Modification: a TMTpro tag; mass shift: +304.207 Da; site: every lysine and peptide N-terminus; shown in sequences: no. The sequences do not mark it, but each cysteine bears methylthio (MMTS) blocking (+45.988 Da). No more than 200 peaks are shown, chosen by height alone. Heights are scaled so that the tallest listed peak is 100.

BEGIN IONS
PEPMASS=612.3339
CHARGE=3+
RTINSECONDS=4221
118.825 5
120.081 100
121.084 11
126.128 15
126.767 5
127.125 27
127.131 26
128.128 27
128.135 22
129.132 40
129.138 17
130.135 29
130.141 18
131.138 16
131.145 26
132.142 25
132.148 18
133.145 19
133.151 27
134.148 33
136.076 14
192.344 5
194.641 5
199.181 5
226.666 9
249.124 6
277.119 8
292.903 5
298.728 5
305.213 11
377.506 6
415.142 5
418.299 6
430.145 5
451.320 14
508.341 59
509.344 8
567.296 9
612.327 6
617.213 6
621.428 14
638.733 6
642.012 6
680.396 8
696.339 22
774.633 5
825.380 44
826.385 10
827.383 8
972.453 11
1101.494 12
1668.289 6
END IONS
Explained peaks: y1 +K (451.320) | y2 +G (508.341) | y3 +L (621.428) | b2 +CL (567.296) | b3 +E (696.339) | b4 +E (825.380) | b5 +F (972.453) | b6 +E (1101.494) | EF-CO internal (249.124) | EF internal (277.119) | immonium F (120.081) | cleaved tag (305.213) | reporter ion (126.128) | reporter ion (127.125) | reporter ion (127.131) | reporter ion (128.128) | reporter ion (128.135) | reporter ion (129.132) | reporter ion (129.138) | reporter ion (130.135) | reporter ion (130.141) | reporter ion (131.138) | reporter ion (131.145) | reporter ion (132.142) | reporter ion (132.148) | reporter ion (133.145) | reporter ion (133.151) | reporter ion (134.148) | immonium F M+1 (121.084) | y2 M+1 (509.344) | b4 M+1 (826.385) | b4 M+2 (827.383)
Possible identities:
1. CLEEFELLGK (almost certain)
Modifications: only the fixed ones | Precursor mass error: -3.6 ppm | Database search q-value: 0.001 | Neutral mass: 1833.980 Da

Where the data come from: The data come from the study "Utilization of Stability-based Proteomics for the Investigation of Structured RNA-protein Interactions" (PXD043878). This sample is of Homo sapiens origin. Sample details: strain: LNCaP; material: nuclear lysate. Protein digestion was performed with trypsin. The fragmentation method was HCD, and the measurements were made on Orbitrap Exploris 480.